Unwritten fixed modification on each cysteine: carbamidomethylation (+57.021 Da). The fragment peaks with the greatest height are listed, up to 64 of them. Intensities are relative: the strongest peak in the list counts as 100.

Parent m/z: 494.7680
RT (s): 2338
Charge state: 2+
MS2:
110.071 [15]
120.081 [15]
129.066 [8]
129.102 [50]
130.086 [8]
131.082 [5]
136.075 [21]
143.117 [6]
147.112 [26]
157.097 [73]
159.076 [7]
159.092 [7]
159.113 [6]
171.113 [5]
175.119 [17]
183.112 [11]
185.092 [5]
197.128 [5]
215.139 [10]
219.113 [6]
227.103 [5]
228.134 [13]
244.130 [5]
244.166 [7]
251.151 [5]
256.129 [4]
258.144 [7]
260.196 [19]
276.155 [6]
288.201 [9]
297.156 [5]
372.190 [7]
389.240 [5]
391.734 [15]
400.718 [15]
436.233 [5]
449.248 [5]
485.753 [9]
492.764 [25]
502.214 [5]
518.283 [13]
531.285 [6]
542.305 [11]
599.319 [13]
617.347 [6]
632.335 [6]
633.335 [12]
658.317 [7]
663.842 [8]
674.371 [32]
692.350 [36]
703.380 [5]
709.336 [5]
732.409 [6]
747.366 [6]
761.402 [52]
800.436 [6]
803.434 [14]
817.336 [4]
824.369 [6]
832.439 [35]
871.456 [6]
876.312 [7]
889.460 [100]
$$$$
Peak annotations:
147.112  y1
260.196  y2
389.240  y3
518.283  y4
617.347  y5
674.371  y6
761.402  y7
832.439  y8
889.460  y9
157.097  b2
228.134  b3
372.190  b5
130.086  y1-NH3
871.456  y9-H2O
436.233  y9-H2O 2+
297.156  b4-H2O
129.102  a2
129.066  int(GA)
131.082  int(AS-CO)
159.076  int(AS)
244.130  int(SGV)
Possible peptides:
* VGASGVEEIK | 0.99
Mods: none
Monoisotopic mass: 987.5237 Da
Mass error: -2.3 ppm
Share of listed intensity explained: 54%
Bond coverage: 9 of 9
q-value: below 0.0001
Neutral mass: 987.521 Da

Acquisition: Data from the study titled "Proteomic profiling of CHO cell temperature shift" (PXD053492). The sample was prepared from Cricetulus griseus. Sample conditions: strain: CHO-K1 (monoclonal antibody producing); material: cells; medium: SFM-II; treatment: 37 °C (no shift). The sample was digested using trypsin. Acquisition: HCD on Orbitrap Eclipse.